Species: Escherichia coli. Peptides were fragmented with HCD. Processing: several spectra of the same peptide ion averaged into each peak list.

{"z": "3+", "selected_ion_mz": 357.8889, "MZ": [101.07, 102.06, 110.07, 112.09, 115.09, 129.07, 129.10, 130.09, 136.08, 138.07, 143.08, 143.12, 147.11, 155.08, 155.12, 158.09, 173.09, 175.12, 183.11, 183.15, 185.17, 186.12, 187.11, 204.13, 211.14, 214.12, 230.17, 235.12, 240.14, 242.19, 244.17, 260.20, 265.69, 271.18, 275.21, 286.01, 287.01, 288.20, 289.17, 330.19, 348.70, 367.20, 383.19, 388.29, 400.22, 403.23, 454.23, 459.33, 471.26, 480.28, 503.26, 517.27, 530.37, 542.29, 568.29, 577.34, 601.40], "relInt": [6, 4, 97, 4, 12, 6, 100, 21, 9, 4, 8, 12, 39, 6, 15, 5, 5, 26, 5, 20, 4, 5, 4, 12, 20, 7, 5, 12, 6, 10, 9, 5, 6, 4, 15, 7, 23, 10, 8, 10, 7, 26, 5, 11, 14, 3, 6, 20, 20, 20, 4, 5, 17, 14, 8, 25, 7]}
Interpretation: KAEAAAAALKK
Confidence in the match: almost certain
Mods: none; Cleavages seen: 7 of 10; Order not shown by the fragments: K1-A4
Identified fragments: immonium E (102.06), y1-18 (129.10), y1-17 (130.09), y1 (147.11), b2-17 (183.11), int. AAA (214.12), y4^2 (230.17), y5^2 (265.69), y2 (275.21), b4-17 (383.19), y3 (388.29), b4 (400.22), b5-17 (454.23), y4 (459.33), b5 (471.26), y5 (530.37), b6 (542.29), y6 (601.40)